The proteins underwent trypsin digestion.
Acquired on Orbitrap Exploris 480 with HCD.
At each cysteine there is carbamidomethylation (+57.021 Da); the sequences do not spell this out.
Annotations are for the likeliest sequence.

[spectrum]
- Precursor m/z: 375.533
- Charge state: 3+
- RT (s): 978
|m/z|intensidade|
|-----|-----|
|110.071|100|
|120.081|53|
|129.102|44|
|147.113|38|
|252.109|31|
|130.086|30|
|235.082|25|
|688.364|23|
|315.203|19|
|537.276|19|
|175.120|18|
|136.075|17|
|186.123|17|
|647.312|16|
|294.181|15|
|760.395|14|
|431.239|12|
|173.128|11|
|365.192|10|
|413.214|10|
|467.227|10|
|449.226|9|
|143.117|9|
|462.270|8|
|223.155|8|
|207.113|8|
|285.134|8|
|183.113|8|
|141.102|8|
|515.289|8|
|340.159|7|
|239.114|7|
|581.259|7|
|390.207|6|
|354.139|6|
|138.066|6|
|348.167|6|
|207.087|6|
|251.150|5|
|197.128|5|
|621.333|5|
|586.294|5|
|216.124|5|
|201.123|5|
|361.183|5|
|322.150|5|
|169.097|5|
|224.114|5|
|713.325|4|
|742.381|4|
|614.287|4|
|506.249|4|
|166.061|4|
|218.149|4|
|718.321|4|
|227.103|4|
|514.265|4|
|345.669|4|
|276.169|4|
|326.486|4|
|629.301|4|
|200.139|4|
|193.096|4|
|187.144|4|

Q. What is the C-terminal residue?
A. Lysine, i.e. K.

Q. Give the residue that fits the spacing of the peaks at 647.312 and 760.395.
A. The observed gap, 113.083, agrees with the residue mass of leucine or isoleucine (L/I), 113.084.

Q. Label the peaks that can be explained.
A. y1 = 147.11 | y2 = 294.18 | y3 = 431.24 | y3^2+ = 216.12 | y5 = 647.31 | y6 = 760.40 | y7^2+ = 449.23 | y8^2+ = 506.25 | b3 = 365.19 | y1-H2O = 129.10 | y1-NH3 = 130.09 | y2-H2O = 276.17 | y5-H2O = 629.30 | y6-H2O = 742.38 | b3-NH3 = 348.17 | a2 = 200.14 | internal HL-CO = 223.16 | internal NH-CO = 224.11 | internal HL = 251.15 | internal NH = 252.11 | internal HF = 285.13 | internal TDH = 354.14 | internal HLTD = 467.23 | H immonium = 110.07 | F immonium = 120.08

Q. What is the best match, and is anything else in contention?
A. INHLTDHFK - very high

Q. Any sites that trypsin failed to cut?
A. It has none.

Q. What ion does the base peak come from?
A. The peak at m/z 110.071 is assigned to H immonium, which represents the immonium ion of histidine.

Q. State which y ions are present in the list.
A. y1, y2, y3, y5, y6, y7 and y8.